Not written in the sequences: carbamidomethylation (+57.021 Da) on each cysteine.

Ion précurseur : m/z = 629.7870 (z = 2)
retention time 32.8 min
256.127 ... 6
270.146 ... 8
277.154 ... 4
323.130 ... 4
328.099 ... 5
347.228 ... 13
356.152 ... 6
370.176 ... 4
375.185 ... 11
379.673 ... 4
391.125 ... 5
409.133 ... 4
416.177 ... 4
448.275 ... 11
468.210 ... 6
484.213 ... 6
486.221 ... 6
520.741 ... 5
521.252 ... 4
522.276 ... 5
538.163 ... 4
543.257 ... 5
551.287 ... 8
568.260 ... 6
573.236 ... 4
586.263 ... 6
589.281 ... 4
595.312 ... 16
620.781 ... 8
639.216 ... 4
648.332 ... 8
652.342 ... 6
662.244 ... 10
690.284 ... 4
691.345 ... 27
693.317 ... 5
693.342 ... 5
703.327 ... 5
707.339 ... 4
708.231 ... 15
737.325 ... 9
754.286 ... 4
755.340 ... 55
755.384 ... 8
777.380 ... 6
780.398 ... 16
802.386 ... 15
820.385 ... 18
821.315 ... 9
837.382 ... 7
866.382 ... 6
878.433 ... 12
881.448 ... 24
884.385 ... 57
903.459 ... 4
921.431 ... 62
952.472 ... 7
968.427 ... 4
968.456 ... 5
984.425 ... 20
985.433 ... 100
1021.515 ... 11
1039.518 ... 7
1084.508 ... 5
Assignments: 347.228 y3; 448.275 y4; 595.312 y5; 755.340 y6; 884.385 y7; 985.433 y8; 1084.508 y9; 586.263 y10++; 375.185 b4; 691.345 y6-CH4SO; 737.325 y6-H2O; 820.385 y7-CH4SO; 866.382 y7-H2O; 921.431 y8-CH4SO; 484.213 y8-H2O++; 256.127 b3-H2O; 486.221 b5-H2O; 620.781 parent-H2O++; 391.125 internal TEC; 538.163 internal TECM(ox)
Plausible peptides:
1. SSVTECM(ox)TSIK (prob. 0.99)
Elemental formula: C49H87N13O21S2; Monoisotopic mass: 1257.5581 Da; Share of listed intensity explained: 58%; Backbone bonds with an ion: 8 of 10; Residues whose order the peaks leave open: S9-K11

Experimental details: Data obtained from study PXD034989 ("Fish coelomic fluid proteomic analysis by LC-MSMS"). Digested with trypsin. These spectra were measured on timsTOF Pro.